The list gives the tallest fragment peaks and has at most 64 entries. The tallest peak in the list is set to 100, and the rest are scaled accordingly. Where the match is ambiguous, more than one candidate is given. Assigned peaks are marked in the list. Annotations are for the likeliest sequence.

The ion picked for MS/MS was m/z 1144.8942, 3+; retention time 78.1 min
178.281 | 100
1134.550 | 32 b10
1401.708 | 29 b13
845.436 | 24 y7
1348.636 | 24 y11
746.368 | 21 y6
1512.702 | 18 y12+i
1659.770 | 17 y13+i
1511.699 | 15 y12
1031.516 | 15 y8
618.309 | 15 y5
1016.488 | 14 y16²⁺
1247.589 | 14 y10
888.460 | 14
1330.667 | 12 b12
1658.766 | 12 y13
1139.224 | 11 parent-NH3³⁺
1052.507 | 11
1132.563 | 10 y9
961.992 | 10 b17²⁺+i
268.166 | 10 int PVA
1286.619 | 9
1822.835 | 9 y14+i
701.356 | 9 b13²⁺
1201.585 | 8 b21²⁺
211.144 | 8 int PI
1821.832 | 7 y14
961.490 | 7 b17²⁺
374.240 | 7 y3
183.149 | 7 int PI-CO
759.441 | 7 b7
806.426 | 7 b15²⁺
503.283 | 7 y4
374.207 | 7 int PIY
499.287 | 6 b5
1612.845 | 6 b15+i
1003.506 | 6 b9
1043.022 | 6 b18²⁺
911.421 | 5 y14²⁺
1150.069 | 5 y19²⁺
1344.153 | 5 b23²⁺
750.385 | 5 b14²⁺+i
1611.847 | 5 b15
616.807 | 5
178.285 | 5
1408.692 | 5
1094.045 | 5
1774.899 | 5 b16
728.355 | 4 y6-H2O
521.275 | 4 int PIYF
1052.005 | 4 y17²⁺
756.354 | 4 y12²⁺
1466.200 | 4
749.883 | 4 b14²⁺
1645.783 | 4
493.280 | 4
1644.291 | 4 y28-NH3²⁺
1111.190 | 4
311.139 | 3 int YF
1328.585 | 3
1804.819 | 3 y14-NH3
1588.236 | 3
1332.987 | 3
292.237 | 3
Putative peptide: KAEGIFIDEMPVAPIYFYTDTWVQDENLK, 0.99
Theoretical neutral mass: 3431.6635 Da
Source protein: Oligopeptide-binding protein OppA (oppA, P24141)
Protein positions: 499-527
Order not shown by the fragments: K1-I5, F6-I7, D8-E9, P11-V12, N27-K29

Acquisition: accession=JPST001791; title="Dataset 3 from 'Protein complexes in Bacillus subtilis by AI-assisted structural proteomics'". This sample is of Bacillus subtilis subsp. subtilis str. 168 origin. The sample: strain: 168; material: cells, soluble proteome; treatment: in-cell crosslinking with DSSO; extract: crosslinked peptides enriched by cation exchange and size exclusion chromatography. The protease here was trypsin. Instrument: Orbitrap Fusion Lumos.